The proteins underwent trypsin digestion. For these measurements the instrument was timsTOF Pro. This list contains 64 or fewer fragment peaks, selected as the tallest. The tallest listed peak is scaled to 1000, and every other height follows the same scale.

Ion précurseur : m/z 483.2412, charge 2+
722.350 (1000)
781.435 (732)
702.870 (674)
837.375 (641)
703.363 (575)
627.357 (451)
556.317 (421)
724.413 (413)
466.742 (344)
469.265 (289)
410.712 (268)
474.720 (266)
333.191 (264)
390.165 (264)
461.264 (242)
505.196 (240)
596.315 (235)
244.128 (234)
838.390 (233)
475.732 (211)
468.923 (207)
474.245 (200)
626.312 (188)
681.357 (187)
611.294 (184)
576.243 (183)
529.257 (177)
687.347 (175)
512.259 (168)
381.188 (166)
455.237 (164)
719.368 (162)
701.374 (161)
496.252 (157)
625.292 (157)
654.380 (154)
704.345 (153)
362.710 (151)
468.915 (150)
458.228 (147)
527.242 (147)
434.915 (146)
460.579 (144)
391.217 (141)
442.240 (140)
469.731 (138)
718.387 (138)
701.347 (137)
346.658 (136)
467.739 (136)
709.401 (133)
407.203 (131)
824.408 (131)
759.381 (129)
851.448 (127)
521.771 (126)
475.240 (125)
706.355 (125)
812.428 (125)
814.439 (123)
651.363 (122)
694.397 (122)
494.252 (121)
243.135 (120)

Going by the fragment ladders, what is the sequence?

The precursor sits at m/z 483.2412 with charge 2+, so the neutral mass is 964.468 Da.

Series: y; read from: C-terminus; start: water plus a proton (19.018):
y2 333.191: +314.173 = a mass that would fit K + W
y3 496.252: +163.061 = Y
y4 625.292: +129.040 = E
y5 722.350: +97.058 = P
y6 837.375: +115.025 = D
MH+ minus the last y ion: 128.10 = K

From these steps alone: KDPEY[gap 314.173].

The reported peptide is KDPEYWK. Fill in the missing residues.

WK accounts for the 314.173 gap (calc. 314.174).
Total: 964.465 Da calculated, 964.468 Da from the precursor.

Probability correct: 0.98
Matched peaks:
- b2, 244.128
- y2, 333.191
- prec-NH3^2+, 474.720
- y3, 496.252
- y4, 625.292
- y5-H2O, 704.345
- y5, 722.350
- y6, 837.375